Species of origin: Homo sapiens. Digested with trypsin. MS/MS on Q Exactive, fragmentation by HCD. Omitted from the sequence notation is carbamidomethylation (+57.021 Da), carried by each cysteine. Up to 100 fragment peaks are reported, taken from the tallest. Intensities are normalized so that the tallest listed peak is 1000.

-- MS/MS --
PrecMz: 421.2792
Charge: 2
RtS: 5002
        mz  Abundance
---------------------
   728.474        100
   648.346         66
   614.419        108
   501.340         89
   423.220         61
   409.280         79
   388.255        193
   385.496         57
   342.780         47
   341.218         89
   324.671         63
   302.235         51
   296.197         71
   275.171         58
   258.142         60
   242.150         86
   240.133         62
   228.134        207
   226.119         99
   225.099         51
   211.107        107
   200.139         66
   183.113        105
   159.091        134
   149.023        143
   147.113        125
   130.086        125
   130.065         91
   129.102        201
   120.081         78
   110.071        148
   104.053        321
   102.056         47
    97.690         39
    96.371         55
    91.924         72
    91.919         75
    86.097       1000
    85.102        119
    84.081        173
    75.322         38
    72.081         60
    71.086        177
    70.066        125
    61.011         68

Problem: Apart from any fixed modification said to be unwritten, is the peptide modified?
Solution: Negative.

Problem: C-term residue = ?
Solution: That is lysine (K).

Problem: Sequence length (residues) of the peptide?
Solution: The peptide has 7 residues.

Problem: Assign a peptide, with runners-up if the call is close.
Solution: LNLILQK (confidence 0.99)

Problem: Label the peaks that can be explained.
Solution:
* 84.08 = Imm-K-NH3
* 86.10 = Imm-L/I
* 129.10 = y1-H2O
* 130.09 = y1-NH3
* 147.11 = y1
* 200.14 = a2
* 211.11 = b2-NH3
* 228.13 = b2
* 242.15 = LQ internal
* 258.14 = y2-NH3
* 275.17 = y2
* 341.22 = b3
* 388.26 = y3
* 501.34 = y4
* 614.42 = y5

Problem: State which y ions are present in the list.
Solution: y1, y2, y3, y4 and y5.

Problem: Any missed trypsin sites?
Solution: Count: 0.